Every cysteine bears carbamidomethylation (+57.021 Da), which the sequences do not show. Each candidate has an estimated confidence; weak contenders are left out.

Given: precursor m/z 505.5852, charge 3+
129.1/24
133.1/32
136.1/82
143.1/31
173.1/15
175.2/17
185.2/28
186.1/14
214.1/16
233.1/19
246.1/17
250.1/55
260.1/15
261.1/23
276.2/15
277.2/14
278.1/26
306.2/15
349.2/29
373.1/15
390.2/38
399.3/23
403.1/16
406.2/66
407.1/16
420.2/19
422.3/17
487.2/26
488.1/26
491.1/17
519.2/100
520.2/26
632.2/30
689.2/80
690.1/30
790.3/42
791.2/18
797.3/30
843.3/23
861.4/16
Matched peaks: 175.2 [y1] | 246.1 [y2] | 406.2 [y3] | 519.2 [y4] | 632.2 [y5] | 689.2 [y6] | 790.3 [y7] | 861.4 [y8] | 278.1 [b2] | 349.2 [b3] | 420.2 [b4] | 491.1 [b5] | 422.3 [y8-H2O^2] | 261.1 [b2-NH3] | 403.1 [b4-NH3] | 250.1 [a2] | 260.1 [b2-H2O or y4^2] | 136.1 [imm Y] | 407.1 [y3+i] | 520.2 [y4+i] | 690.1 [y6+i] | 791.2 [y7+i]
Best candidate: NYAAAYATGLLCAR (high)
Modified residues: only the fixed ones | Elemental formula: C66H103N19O20S | Theoretical neutral mass: 1513.7347 Da | Mass error: -0.6 ppm | Backbone bonds with an ion: 12 of 13 | Observed mass: 1513.734 Da

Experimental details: The biological source of the sample is Plasmodium berghei anka. Recorded for this sample: strain: ANKA; extract: anti-HA co-immunoprecipitation. MS2 resolution: low (0.5 m/z tolerance).